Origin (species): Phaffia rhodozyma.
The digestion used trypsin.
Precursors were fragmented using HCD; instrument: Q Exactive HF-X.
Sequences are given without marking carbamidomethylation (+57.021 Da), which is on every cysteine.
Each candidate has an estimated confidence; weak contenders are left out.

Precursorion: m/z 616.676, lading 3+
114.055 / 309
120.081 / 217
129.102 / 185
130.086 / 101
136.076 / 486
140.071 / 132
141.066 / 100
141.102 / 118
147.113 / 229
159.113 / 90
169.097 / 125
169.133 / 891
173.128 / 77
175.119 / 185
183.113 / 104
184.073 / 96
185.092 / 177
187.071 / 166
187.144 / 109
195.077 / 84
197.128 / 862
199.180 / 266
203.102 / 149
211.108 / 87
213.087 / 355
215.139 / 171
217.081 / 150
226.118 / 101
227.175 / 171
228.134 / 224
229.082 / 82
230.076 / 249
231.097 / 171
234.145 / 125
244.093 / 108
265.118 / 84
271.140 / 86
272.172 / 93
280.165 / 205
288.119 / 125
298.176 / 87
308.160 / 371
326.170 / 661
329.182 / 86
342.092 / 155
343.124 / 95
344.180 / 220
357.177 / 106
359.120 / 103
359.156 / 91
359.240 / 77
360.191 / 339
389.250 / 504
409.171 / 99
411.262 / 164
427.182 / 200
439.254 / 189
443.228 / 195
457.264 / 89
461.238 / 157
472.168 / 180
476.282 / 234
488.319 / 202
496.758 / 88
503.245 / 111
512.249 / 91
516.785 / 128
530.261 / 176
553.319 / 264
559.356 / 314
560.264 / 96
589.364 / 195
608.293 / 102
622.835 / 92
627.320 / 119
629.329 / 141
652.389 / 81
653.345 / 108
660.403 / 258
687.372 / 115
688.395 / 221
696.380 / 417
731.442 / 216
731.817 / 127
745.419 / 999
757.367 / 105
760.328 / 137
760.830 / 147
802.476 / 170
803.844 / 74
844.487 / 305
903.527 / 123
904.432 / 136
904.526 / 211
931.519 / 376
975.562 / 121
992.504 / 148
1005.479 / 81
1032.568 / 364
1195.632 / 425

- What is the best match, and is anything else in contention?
  ETLLPVYTSVGEAVK[GG]K (almost certain, 99%)

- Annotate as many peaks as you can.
    129.102 y(1)-H2O
  130.086 y(1)-NH3
  136.076 Y immonium
  147.113 y(1)
  203.102 a(2)
  213.087 b(2)-H2O
  231.097 b(2)
  326.170 b(3)-H2O
  344.180 b(3)
  357.177 VGEA internal
  360.191 PVY internal
  389.250 y(2)
  439.254 b(4)-H2O
  457.264 b(4)
  461.238 PVYT internal
  488.319 y(3)
  516.785 y(9)^2+
  559.356 y(4)
  687.372 y(12)-H2O^2+
  688.395 y(5)
  696.380 y(12)^2+
  745.419 y(6)
  844.487 y(7)
  931.519 y(8)
  1032.568 y(9)
  1195.632 y(10)